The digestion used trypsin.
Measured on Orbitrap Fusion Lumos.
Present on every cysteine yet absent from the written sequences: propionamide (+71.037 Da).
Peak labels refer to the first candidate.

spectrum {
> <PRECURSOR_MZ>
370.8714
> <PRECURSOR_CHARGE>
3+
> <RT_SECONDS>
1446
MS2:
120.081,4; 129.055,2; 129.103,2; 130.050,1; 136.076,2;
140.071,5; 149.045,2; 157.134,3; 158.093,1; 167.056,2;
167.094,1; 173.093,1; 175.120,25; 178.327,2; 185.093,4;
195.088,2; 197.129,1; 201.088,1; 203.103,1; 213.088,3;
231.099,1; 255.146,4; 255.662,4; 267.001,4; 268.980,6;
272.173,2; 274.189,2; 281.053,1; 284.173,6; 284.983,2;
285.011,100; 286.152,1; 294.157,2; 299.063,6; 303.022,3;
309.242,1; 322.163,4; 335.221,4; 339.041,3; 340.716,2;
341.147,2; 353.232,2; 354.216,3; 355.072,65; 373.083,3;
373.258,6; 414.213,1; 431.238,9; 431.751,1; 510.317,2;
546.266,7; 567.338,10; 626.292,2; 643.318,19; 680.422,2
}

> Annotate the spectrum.
- y1, 175.12
- y2, 274.19
- y3, 373.26
- y4, 510.32
- y4²⁺, 255.66
- y5, 567.34
- y5²⁺, 284.17
- y6, 680.42
- y6²⁺, 340.72
- b2, 231.10
- y1-NH3, 158.09
- y8-H2O²⁺, 431.75
- b2-H2O, 213.09
- a2, 203.10

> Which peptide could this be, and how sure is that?
1. ETEAIGHVVR: 90%

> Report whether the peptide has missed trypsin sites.
None were missed.

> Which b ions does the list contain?
b2.

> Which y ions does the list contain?
y1, y2, y3, y4, y5 and y6.